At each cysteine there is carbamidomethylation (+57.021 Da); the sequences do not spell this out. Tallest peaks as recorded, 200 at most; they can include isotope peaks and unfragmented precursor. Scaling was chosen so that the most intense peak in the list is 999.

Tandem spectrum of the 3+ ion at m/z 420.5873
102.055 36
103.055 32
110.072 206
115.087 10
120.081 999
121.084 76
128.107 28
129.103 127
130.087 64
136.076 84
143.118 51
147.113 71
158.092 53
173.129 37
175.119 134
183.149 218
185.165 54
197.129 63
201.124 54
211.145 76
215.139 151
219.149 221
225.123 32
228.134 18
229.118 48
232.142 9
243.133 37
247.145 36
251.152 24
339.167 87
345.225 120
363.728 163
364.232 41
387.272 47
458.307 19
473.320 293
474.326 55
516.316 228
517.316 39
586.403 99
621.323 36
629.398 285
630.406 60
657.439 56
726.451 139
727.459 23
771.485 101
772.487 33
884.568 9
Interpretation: FVELNAIGLRK (prob. 99%)
Modifications: none | Calculated mass: 1258.7398 Da | Precursor error: +0.2 ppm | Matched intensity: 53% | Precursor neutral mass: 1258.740 Da
Identified fragments: y1 = 147.113 | y4 = 473.320 | y5 = 586.403 | y6 = 657.439 | y7 = 771.485 | y8 = 884.568 | b2 = 247.145 | y1-H2O = 129.103 | y1-NH3 = 130.087 | a2 = 219.149 | int(VE-CO) = 201.124 | int(EL-CO) = 215.139 | int(EL-H2O) = 225.123 | int(LN) = 228.134 | int(VE) = 229.118 | int(EL) = 243.133 | immonium E = 102.055 | immonium F = 120.081 | immonium F iso1 = 121.084 | y4 iso1 = 474.326 | y7 iso1 = 772.487

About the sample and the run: The origin of the sample is Arabidopsis thaliana. Sample details: strain: Col-0; material: roots; treatment: naphthyl acetic acid; dose: 5 µM; time: 3 days after treatment (17 days growth); medium: 0.3x Murashige and Skoog, 1% sucrose, liquid; extract: anti-GFP co-immunoprecipitation of crosslinked microsomes. Enzyme: trypsin. For these measurements the instrument was Q Exactive.